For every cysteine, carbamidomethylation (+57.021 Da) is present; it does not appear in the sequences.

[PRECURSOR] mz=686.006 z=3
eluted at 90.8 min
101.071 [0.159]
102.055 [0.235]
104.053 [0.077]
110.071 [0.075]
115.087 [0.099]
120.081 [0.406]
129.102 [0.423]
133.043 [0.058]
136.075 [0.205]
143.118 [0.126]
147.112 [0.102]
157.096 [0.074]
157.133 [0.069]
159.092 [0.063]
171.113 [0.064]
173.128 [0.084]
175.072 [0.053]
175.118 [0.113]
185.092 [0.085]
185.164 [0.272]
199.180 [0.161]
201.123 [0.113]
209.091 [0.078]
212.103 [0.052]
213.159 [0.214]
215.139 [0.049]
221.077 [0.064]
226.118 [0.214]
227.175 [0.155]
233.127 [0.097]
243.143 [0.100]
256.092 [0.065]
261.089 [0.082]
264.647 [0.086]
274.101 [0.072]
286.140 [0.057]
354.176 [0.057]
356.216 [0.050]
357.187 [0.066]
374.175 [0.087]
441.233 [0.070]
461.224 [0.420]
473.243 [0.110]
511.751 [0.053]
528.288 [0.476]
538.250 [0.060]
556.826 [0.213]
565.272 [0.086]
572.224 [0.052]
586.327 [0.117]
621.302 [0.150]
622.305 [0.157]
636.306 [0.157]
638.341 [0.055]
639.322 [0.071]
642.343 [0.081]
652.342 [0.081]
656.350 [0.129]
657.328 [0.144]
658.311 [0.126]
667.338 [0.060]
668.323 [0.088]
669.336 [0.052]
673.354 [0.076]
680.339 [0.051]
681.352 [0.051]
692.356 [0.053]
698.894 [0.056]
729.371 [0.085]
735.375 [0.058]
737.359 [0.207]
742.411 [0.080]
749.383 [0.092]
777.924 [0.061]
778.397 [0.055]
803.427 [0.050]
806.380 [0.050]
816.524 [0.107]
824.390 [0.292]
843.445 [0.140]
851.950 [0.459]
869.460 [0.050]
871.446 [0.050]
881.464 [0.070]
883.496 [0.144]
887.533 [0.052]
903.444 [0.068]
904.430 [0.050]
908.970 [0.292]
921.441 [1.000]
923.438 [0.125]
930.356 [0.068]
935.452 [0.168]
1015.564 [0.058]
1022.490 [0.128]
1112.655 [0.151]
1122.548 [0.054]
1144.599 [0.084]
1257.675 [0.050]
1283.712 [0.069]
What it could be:
1. IVMELYADVTPSTAENFR | firm, 99%
Mods: none
Chemical formula: C91H142N22O30S
Theoretical neutral mass: 2054.9983 Da
Share of listed intensity explained: 37%
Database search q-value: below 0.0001
Neutral mass: 2054.996 Da
Assignments:
102.055 → Imm-E
104.053 → Imm-M
120.081 → Imm-F
136.075 → Imm-Y
175.118 → y1+
185.164 → a2+
213.159 → b2+
286.140 → internal ADV
374.175 → internal MEL
461.224 → y8++
473.243 → b4+
511.751 → y9++
565.272 → y4+
586.327 → b5+
636.306 → y5+
680.339 → precursor-NH3+++
737.359 → y6+
749.383 → b6+
806.380 → y7-H2O+
824.390 → y7+
921.441 → y8+
935.452 → b8+
1022.490 → y9+

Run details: Experimental condition: material: tempeh; extract: SDS lysate, S-Trap tryptic peptides. Digestion enzyme: trypsin. The spectra come from Orbitrap Exploris 480, and fragmentation was by HCD.